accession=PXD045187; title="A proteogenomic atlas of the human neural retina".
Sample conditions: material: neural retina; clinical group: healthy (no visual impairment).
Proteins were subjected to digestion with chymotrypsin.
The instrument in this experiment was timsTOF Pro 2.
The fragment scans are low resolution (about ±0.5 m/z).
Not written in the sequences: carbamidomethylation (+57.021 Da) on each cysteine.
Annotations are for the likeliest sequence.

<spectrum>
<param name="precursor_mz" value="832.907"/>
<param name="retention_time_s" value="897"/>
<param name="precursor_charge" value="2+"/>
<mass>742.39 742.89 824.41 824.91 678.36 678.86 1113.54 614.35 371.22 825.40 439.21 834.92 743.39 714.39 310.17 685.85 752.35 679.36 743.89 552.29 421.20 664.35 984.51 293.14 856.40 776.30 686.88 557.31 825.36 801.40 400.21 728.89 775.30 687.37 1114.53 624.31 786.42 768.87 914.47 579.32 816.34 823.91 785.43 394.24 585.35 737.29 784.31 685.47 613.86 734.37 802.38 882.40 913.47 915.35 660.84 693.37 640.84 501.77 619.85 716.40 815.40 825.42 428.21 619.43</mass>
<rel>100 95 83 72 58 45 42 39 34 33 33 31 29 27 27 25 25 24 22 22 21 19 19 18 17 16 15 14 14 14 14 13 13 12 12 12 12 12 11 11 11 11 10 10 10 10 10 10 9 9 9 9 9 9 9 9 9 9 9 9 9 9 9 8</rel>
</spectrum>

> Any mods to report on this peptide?
No.

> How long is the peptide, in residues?
14 amino acid residues.

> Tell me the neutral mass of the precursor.
1663.799 Da, obtained as 2 × (m/z − 1.00728).

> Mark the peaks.
- y3, 439.21
- y4, 552.29
- y6, 752.35
- y13++, 768.87
- b5, 585.35
- b6, 714.39
- b7, 785.43
- b8, 913.47
- b9, 984.51
- b10, 1113.54
- b12++, 678.36
- b13++, 742.39
- y2-NH3, 293.14
- y3-H2O, 421.20
- y6-H2O, 734.37
- a5, 557.31
- y2 or b3-H2O, 310.17
- precursor-H2O++, 823.91
- b10 iso1, 1114.53

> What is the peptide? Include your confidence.
  KQAKEEAQAEIEQY	99%